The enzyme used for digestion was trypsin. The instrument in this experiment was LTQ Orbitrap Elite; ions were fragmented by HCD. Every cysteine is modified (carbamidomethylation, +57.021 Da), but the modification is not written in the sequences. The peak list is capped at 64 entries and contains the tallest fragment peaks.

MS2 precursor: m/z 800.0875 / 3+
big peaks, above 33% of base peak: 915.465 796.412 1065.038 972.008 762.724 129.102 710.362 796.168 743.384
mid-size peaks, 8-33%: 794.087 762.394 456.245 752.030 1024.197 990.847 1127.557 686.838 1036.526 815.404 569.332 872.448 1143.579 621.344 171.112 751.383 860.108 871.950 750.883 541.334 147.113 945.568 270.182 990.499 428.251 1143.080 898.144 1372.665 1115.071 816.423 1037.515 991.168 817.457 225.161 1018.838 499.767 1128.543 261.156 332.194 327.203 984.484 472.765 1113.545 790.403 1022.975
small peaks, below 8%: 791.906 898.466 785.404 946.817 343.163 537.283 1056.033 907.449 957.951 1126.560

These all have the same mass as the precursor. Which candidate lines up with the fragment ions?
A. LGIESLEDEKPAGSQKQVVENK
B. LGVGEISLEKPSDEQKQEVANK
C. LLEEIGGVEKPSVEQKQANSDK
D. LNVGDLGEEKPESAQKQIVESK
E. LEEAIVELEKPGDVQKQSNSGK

Option B.

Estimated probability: 0.99
Peak identities: 129.10 = y1-18 | 147.11 = y1 | 171.11 = b2 | 261.16 = y2 | 270.18 = b3 | 327.20 = b4 | 332.19 = y3 | 343.16 = int GVGE | 428.25 = a5 | 456.25 = b5 | 472.77 = y8^2+ | 537.28 = y9^2+ | 541.33 = a6 | 569.33 = b6 | 686.84 = y12^2+ | 710.36 = y19^3+ | 743.38 = y20^3+ | 750.88 = y13^2+ | 751.38 = y13^2+ iso1 | 762.39 = y21^3+ | 762.72 = y21^3+ iso1 | 791.91 = b15^2+ | 794.09 = precursor-18^3+ | 815.40 = y14^2+ | 871.95 = y15^2+ | 872.45 = y15^2+ iso1 | 915.47 = y16^2+ | 972.01 = y17^2+ | 984.48 = b18^2+ | 1036.53 = y18^2+ | 1056.03 = y19-18^2+ | 1065.04 = y19^2+ | 1126.56 = b21^2+ | 1143.08 = y21^2+ | 1143.58 = y21^2+ iso1 | 1372.67 = y12